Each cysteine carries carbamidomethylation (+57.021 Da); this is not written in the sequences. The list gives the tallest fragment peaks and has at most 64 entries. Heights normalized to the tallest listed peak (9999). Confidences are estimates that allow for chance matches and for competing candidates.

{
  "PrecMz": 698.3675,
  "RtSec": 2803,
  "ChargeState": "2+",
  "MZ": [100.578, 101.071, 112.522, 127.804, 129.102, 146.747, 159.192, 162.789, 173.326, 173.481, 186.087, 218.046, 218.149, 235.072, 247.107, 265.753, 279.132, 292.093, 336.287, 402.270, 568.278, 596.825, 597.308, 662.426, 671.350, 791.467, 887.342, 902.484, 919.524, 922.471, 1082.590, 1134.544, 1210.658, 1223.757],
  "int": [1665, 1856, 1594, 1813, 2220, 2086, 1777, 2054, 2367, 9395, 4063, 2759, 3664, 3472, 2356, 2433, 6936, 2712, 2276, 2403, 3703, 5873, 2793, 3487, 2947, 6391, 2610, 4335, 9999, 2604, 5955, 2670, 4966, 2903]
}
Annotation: 218.149 is y2, 402.270 is y4, 662.426 is y6, 791.467 is y7, 919.524 is y8, 1082.590 is y9, 1210.658 is y10, 186.087 is b2, 129.102 is y1-H2O, 902.484 is y8-NH3, 596.825 is y10-H2O^2+, 597.308 is y10-NH3^2+, 101.071 is imm. Q
Match: GQQYQELFAIAK, probability 0.99
Precursor mass error: +0.7 ppm | Matched intensity: 48% | Bonds covered: 7 of 11 | Source protein: Pyruvate kinase (pyk1, B6K173) | Observed mass: 1394.720 Da | Stretches of unproven order: G1-Q2, L7-F8, A9-I10, A11-K12

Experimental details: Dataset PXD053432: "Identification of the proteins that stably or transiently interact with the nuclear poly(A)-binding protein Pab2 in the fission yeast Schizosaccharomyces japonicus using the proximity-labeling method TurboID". The sample analysed here came from Schizosaccharomyces japonicus. Conditions of this sample: material: vegetative cells; genotype: Pab2-TurboID fusion; treatment: bait: Pab2-TurboID proximity labeling; extract: streptavidin enrichment of biotinylated proteins. Digestion of the proteins employed trypsin. These are HCD spectra acquired on Orbitrap Fusion.